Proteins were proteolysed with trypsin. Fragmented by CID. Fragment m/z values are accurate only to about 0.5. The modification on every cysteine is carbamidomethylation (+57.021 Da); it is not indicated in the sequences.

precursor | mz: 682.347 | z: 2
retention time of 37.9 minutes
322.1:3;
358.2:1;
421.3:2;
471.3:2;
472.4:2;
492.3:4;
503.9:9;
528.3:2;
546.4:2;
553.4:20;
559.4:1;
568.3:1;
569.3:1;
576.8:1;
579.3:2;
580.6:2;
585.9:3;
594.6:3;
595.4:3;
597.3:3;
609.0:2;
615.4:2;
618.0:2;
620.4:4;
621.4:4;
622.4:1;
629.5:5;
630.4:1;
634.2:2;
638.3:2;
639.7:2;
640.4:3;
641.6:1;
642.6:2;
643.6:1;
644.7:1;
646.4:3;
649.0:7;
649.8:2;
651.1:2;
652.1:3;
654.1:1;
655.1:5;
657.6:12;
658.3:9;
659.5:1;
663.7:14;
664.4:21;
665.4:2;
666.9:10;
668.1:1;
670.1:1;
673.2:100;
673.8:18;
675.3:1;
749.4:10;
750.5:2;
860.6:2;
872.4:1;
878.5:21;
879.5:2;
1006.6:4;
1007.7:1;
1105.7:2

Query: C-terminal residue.
That is arginine (R).

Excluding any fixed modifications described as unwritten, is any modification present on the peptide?
None to report.

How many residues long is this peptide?
The peptide is 11 residues long.

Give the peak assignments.
322.1: y2
492.3: y4
503.9: y8²⁺
553.4: y9²⁺
597.3: b5-H2O
618.0: y10²⁺
621.4: y5
622.4: y5 13C
673.2: precursor-H2O²⁺
749.4: y6
750.5: y6 13C
878.5: y7
879.5: y7 13C
1006.6: y8
1007.7: y8 13C

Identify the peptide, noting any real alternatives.
EEVKEQEAVFR (prob. 0.99)

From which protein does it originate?
Uncharacterized zinc protease YmfH (ymfH, O31766), residues 236 to 246.

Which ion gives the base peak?
m/z 673.2: precursor-H2O²⁺, the whole peptide after loss of water.

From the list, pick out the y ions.
y2, y4, y5, y6, y7, y8, y9 and y10.

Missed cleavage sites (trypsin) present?
1, located after K4.